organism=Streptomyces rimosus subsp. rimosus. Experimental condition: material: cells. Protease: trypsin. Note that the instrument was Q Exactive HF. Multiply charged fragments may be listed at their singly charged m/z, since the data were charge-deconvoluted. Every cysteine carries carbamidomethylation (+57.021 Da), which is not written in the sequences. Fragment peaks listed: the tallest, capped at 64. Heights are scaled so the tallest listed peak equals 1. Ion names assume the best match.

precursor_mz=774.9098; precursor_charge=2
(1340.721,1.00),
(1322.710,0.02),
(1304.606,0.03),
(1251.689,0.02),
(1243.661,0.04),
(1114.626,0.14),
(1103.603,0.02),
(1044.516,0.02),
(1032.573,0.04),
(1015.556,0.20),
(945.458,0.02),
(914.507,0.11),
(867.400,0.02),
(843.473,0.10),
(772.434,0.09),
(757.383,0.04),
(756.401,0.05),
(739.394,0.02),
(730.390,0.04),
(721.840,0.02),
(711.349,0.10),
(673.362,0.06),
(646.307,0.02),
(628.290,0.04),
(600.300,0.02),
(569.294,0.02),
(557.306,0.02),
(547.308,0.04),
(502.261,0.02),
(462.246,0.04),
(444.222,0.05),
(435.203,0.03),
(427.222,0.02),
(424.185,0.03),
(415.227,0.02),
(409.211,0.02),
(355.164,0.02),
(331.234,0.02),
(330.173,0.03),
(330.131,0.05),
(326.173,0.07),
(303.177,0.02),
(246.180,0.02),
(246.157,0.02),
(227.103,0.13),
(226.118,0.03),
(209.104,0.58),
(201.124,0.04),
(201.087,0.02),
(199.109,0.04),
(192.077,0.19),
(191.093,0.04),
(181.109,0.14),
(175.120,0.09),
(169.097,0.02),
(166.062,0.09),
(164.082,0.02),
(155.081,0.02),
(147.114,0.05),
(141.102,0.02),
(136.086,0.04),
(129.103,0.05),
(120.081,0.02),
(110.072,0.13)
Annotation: imm(F) at 120.081 | y1 at 175.120 | y7 at 772.434 | y9 at 1015.556
Putative peptide: FLDTGRSLNEGAIR
ID confidence: 0.60
Measured neutral mass: 1547.805 Da